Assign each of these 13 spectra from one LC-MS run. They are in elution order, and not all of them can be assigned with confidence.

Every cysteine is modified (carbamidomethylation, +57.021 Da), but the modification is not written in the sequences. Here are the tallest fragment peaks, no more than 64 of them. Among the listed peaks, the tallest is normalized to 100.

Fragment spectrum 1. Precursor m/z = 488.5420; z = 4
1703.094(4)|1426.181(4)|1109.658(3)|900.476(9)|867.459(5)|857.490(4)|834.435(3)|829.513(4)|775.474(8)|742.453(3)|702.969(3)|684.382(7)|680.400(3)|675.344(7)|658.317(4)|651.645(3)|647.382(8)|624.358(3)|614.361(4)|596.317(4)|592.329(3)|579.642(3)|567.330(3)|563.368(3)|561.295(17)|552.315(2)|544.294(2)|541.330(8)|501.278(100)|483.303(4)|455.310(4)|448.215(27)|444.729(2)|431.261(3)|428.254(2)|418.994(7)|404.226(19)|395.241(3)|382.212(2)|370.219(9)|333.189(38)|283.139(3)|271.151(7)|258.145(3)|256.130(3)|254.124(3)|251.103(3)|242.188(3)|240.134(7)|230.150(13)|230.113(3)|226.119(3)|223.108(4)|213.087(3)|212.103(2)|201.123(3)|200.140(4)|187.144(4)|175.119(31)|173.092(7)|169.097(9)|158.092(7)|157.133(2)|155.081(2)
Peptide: TKTAGAKPQGVGIKIPAASR
P(correct): 0.90
Error: +0.7 ppm
Bond coverage: 8 of 19
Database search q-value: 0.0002
Stretches of unproven order: T1-K2, T3-K7, P8-I13, A18-S19
Assignments:
175.12: y1
333.19: y3
404.23: y4
501.28: y5
614.36: y6
742.45: y7
647.38: y13^2
230.15: b2
158.09: y1-NH3
155.08: int. TA-H2O
169.10: int. PA
173.09: int. TA
200.14: int. AK
212.10: int. TAG-H2O
226.12: int. PQ
230.11: int. TAG
240.13: int. PAA
242.19: int. IK
283.14: int. PQG
552.32: int. PQGVGI
Looks chimeric with: NRVIGSGTNLDSAR [z=3] - b2 271.15, b3 370.22, y4 448.22, b4 483.30, y6 675.34, b7 684.38

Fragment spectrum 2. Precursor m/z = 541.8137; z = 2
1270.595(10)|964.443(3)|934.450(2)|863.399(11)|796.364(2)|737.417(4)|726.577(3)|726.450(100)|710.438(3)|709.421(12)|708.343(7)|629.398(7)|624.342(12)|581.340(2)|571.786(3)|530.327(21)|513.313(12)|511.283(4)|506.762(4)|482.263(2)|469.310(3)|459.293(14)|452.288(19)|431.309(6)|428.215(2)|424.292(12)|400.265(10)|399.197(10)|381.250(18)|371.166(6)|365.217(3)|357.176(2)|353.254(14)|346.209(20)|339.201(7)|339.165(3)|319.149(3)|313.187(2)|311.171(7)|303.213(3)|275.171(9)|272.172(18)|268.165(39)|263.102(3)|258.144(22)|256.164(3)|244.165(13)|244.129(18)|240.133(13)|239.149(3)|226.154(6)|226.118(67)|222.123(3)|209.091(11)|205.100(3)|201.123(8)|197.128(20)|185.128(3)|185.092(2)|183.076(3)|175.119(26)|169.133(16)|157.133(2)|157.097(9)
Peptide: [+42.0106]-ADKPVALAQK
P(correct): 0.98
Error: -0.3 ppm
Bond coverage: 6 of 9
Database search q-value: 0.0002
Stretches of unproven order: A1-K3, Q9-K10
Assignments:
275.17: y2
346.21: y3
459.29: y4
530.33: y5
629.40: y6
726.45: y7
357.18: b3
737.42: b7
258.14: y2-NH3
709.42: y7-NH3
339.17: b3-H2O
256.16: int. ALA
268.17: int. PVA
313.19: int. LAQ
381.25: int. PVAL
452.29: int. PVALA

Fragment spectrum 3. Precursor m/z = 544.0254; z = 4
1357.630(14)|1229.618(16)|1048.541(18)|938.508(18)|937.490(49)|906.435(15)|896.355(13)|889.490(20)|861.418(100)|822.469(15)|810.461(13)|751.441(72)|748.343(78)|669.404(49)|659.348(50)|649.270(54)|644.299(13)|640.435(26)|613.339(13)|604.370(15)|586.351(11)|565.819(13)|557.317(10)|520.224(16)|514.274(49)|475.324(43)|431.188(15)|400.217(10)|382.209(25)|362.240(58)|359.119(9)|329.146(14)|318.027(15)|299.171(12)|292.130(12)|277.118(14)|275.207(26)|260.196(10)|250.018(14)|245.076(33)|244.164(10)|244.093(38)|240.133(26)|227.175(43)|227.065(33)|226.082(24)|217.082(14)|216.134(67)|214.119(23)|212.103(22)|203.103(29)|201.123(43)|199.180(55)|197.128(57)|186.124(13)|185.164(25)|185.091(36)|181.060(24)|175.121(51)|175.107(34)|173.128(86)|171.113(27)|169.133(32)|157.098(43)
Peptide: TTVDNSQKAYQDAFEISKK
P(correct): 0.90
Error: +1.2 ppm
Bond coverage: 8 of 18
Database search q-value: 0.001
Stretches of unproven order: V3-Q11
Assignments:
275.21: y2
362.24: y3
475.32: y4
604.37: y5
751.44: y6
822.47: y7
937.49: y8
203.10: b2
906.44: b16^2
586.35: y5-H2O
1048.54: y9-NH3
185.09: b2-H2O
175.11: a2
329.15: int. VDN

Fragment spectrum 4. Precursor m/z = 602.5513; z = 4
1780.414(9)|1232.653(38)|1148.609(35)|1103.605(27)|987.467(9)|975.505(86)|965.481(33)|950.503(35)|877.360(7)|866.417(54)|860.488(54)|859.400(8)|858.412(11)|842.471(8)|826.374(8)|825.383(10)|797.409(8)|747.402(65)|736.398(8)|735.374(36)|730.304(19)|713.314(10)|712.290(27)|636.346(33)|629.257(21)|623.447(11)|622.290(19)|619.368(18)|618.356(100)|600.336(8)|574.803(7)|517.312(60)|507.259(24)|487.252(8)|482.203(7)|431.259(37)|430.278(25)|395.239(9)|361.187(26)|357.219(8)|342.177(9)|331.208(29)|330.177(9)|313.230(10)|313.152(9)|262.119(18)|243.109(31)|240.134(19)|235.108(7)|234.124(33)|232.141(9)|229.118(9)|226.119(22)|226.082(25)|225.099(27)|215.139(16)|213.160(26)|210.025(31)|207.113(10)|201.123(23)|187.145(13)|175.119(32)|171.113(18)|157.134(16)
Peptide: HSSSTETIIKDDKVMLDCTVK
P(correct): 0.90
Error: -0.4 ppm
Bond coverage: 8 of 20
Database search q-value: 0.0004
Stretches of unproven order: H1-S2, S3-E6, I8-K13, C18-K21
Assignments:
507.26: y4
622.29: y5
735.37: y6
866.42: y7
965.48: y8
225.10: b2
629.26: b6
730.30: b7
482.20: b5-H2O
712.29: b7-H2O
825.38: b8-H2O

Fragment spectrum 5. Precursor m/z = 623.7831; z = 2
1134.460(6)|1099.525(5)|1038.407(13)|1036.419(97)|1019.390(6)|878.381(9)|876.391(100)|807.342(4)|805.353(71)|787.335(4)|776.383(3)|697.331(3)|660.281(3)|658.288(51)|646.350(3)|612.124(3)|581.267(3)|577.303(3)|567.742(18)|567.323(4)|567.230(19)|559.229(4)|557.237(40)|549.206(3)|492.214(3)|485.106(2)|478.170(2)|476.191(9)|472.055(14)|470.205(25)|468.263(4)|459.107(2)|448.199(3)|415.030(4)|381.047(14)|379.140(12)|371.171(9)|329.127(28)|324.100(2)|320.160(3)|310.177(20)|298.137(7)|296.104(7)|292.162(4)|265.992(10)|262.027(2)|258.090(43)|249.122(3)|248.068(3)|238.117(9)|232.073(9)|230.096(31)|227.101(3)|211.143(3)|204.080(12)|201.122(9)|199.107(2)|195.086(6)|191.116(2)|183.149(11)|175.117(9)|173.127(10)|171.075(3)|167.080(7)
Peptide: IPCAFTSCYK
P(correct): 0.99
Error: -0.5 ppm
Bond coverage: 7 of 9
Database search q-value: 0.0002
Stretches of unproven order: I1-P2, Y9-K10
Assignments:
310.18: y2
470.21: y3
557.24: y4
658.29: y5
805.35: y6
876.39: y7
1036.42: y8
211.14: b2
371.17: b3
292.16: y2-H2O
787.34: y6-H2O
1019.39: y8-NH3
183.15: a2
204.08: int. CA-CO
230.10: int. PC-CO
232.07: int. CA
248.07: int. SC
249.12: int. FT
258.09: int. PC
296.10: int. CY-CO
320.16: int. AFT
324.10: int. CY
329.13: int. PCA
379.14: int. CAF

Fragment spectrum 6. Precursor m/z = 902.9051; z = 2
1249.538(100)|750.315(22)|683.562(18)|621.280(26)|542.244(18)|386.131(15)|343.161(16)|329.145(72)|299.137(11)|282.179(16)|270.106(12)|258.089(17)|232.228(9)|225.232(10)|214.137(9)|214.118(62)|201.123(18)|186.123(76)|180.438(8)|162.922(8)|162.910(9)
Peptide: NVDINPCIEESDGSQK
P(correct): 0.90
Error: +0.6 ppm
Bond coverage: 5 of 15
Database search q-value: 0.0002
Stretches of unproven order: N1-V2, I4-N5, P6-E9, S11-K16
Assignments:
621.28: y6
750.32: y7
1249.54: y11
214.12: b2
329.15: b3
186.12: a2
258.09: int. PC
343.16: int. DIN

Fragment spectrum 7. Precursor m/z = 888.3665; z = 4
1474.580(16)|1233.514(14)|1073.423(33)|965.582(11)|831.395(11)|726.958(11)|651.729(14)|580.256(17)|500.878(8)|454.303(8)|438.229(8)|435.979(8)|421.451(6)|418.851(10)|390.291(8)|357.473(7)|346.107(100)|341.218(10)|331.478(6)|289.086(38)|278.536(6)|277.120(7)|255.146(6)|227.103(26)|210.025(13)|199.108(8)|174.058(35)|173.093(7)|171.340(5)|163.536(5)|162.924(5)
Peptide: [+42.0106]-MDGMKPETTAEENQDEREESKGCFECCIK
P(correct): 0.60
Other possibilities: other (confidence 0.40)
Assignments:
580.26: y4
1073.42: y8
174.06: b1
289.09: b2
346.11: b3
1233.51: b11
173.09: int. TA
199.11: int. PE-CO
227.10: int. PE
277.12: int. FE

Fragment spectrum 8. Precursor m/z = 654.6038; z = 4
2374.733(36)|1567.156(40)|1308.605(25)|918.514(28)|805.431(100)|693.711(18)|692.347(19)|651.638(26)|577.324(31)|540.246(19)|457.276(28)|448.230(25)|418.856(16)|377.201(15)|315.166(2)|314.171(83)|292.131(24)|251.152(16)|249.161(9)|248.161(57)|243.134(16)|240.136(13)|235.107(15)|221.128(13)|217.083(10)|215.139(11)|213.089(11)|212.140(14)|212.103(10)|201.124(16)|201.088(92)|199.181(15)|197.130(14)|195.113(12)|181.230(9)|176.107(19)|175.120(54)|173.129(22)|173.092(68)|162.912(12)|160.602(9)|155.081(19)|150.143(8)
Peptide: AEIVKESGNKEIYVHILDLSETK
P(correct): 0.90
Error: +0.3 ppm
Bond coverage: 8 of 22
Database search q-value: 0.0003
Stretches of unproven order: A1-E2, V4-H15, L19-S20, T22-K23
Assignments:
248.16: y2
377.20: y3
577.32: y5
692.35: y6
805.43: y7
918.51: y8
201.09: b2
314.17: b3
173.09: a2
173.13: int. LS-CO
201.12: int. LS
215.14: int. EI-CO
217.08: int. ES
243.13: int. EI
251.15: int. HI

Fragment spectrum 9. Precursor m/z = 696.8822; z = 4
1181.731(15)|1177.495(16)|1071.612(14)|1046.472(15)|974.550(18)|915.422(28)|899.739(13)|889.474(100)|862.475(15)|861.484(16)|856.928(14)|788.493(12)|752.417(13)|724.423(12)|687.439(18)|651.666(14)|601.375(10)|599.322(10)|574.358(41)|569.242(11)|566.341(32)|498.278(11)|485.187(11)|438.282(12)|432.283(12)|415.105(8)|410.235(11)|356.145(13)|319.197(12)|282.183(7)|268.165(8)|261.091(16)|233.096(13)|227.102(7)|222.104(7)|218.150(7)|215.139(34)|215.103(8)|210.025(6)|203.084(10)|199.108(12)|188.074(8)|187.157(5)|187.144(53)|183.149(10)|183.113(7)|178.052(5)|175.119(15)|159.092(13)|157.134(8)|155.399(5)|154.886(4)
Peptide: RPIAQWHPLKPEEEVDATLAALTAK
P(correct): 0.90
Error: +1.0 ppm
Bond coverage: 11 of 24
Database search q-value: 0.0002
Stretches of unproven order: R1-A4, P8-V15, D16-A17, A24-K25
Assignments:
218.15: y2
319.20: y3
432.28: y4
574.36: y6
687.44: y7
788.49: y8
974.55: y10
438.28: b4
566.34: b5
752.42: b6
889.47: b7
175.12: b3-H2O^2
724.42: a6
861.48: a7
282.18: int. PIA
356.15: int. PEE
485.19: int. PEEE
159.09: imm W

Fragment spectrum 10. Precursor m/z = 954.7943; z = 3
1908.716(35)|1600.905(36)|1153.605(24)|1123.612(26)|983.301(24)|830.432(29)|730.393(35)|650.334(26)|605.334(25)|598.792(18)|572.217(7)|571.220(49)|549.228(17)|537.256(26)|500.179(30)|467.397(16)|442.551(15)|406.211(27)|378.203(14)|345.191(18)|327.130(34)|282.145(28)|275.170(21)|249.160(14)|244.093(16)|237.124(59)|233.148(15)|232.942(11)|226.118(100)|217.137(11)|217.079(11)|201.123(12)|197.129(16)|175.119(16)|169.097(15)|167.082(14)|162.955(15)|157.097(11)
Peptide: TYIMNSCVYAPPSPQYLQVIMMGAK
P(correct): 0.90
Error: -0.5 ppm
Bond coverage: 7 of 24
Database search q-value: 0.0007
Stretches of unproven order: T1-I3, M4-A10, P11-Q15, Y16-V19, G23-K25
Assignments:
275.17: y3
406.21: y4
537.26: y5
650.33: y6
1153.61: y10
830.43: y15^2
378.20: b3
201.12: y2-NH3
237.12: a2
282.15: int. PPS

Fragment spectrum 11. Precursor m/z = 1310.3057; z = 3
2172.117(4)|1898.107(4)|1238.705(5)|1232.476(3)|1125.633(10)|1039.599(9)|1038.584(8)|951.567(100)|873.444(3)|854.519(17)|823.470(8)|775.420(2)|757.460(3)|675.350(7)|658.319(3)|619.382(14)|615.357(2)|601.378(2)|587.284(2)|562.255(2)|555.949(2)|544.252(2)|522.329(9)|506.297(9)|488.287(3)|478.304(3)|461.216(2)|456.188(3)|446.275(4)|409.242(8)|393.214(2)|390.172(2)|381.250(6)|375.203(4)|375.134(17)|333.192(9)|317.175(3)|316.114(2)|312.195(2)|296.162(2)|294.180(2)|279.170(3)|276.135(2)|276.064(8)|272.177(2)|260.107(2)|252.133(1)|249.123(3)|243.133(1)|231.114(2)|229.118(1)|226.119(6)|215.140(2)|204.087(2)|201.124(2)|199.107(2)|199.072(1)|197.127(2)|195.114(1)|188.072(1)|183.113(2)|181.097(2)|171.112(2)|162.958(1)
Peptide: LTFQNAPTPQEFNEGDEADIVCDVISSPPPTIIWK
P(correct): 0.90
Error: +1.9 ppm
Bond coverage: 11 of 34
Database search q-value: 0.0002
Stretches of unproven order: L1-T2, F3-A6, P7-T8, P9-V24, P30-I32, W34-K35
Assignments:
333.19: y2
446.28: y3
757.46: y6
854.52: y7
951.57: y8
1038.58: y9
1125.63: y10
1238.71: y11
215.14: b2
675.35: b6
873.44: b8
197.13: b2-H2O
587.28: b5-NH3
658.32: b6-NH3
171.11: int. PT-CO
181.10: int. PT-H2O
183.11: int. IS-H2O
195.11: int. PP
199.11: int. PT
201.12: int. IS
226.12: int. PQ
229.12: int. DI
231.11: int. TF-H2O
249.12: int. TF
260.11: int. VC
276.06: int. CD
276.14: int. FQ
296.16: int. PTP
316.11: int. DEA
375.13: int. VCD
393.21: int. PPPT
409.24: int. PPTI
461.22: int. FQNA
506.30: int. PPPTI
522.33: int. PPTII
619.38: int. PPPTII

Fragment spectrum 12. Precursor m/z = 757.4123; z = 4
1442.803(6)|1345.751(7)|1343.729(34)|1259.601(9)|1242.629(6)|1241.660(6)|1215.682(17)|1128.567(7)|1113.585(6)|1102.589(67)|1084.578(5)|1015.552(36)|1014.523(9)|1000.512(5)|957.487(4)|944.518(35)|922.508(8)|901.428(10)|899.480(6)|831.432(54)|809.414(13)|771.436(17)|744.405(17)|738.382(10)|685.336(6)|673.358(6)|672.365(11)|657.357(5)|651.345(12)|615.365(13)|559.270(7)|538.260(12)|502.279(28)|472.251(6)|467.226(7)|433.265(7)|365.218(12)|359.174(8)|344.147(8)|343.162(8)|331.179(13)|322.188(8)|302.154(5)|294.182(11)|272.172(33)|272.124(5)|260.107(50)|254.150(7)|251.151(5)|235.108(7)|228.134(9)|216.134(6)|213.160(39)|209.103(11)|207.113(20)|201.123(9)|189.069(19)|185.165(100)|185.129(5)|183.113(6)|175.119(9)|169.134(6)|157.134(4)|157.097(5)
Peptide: TIMGAVGEAISKIDDLVGGLAALSELHAFK
P(correct): 0.90
Error: +1.4 ppm
Bond coverage: 9 of 29
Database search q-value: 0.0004
Stretches of unproven order: T1-V17, G18-A21, F29-K30
Assignments:
294.18: y2
365.22: y3
183.11: y3^2
502.28: y4
615.37: y5
744.41: y6
831.43: y7
944.52: y8
1015.55: y9
657.36: y13^2
228.13: int. GAV
260.11: int. MGA
302.15: int. IMG
322.19: int. LHA
344.15: int. IDD
359.17: int. MGAV
467.23: int. SELH

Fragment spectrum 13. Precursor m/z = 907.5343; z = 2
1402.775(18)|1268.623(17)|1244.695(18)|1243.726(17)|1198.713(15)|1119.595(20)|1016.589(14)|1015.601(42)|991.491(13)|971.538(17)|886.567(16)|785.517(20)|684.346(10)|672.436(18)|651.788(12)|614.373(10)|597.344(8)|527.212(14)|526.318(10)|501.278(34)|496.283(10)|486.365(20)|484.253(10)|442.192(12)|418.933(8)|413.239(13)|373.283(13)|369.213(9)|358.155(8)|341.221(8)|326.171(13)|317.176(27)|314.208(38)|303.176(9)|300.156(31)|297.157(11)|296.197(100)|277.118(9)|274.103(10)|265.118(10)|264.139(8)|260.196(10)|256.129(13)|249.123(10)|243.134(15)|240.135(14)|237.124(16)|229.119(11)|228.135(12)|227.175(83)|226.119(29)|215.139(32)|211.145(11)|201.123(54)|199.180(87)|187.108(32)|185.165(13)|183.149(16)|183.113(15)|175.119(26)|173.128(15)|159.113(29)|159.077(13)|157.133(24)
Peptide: ILSVSADIETIGEILLK
P(correct): 0.90
Error: +5.1 ppm
Bond coverage: 10 of 16
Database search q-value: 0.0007
Stretches of unproven order: V4-A6, D7-I8, G12-E13, L16-K17
Assignments:
260.20: y2
373.28: y3
486.37: y4
672.44: y6
785.52: y7
886.57: y8
1015.60: y9
1243.73: y11
227.18: b2
314.21: b3
296.20: b3-H2O
199.18: a2
274.10: int. SAD
300.16: int. ADI
413.24: int. IGEI

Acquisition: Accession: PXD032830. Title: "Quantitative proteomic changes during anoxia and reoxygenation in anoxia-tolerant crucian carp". Recorded for this sample: organism: Carassius carassius. The peptides come from proteins digested with trypsin. The instrument in this experiment was Q Exactive.